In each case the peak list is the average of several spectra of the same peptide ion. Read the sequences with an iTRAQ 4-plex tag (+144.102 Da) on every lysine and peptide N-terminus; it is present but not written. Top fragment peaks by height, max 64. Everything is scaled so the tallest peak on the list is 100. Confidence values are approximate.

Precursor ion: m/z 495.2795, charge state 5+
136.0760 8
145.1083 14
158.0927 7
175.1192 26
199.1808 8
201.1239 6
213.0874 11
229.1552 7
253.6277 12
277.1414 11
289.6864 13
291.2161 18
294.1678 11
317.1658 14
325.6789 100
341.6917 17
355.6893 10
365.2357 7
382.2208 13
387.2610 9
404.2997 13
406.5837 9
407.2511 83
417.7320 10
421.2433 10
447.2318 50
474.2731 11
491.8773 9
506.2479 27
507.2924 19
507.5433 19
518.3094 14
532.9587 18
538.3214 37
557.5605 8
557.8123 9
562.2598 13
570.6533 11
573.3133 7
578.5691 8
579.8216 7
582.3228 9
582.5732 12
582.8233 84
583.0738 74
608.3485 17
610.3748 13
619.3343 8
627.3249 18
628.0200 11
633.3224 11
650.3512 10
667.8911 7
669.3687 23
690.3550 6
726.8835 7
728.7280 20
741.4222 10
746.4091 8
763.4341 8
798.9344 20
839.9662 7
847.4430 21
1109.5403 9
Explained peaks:
ion	m/z
y1	175.1192
y4	447.2318
y5	562.2598
y6++	417.7320
y7++	474.2731
y8++	610.3748
y8+++	407.2511
y9++	667.8911
y10++	741.4222
y11++	798.9344
y11+++	532.9587
y12+++	570.6533
y13+++	608.3485
b4	650.3512
b4++	325.6789
b5	763.4341
b5++	382.2208
b9++	627.3249
y1-NH3	158.0927
b2-NH3	421.2433
b4-NH3	633.3224
b4-NH3++	317.1658
b5-NH3	746.4091
prec-NH3^5	491.8773
int PD	213.0874
tag ion	145.1083
Matches: {"HRPDLIDFDKLKDSNAR": 0.99}
Matched intensity: 46%
Backbone bonds with an ion: 11 of 16

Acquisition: Source species: Plasmodium falciparum. For these spectra the fragmentation method was HCD.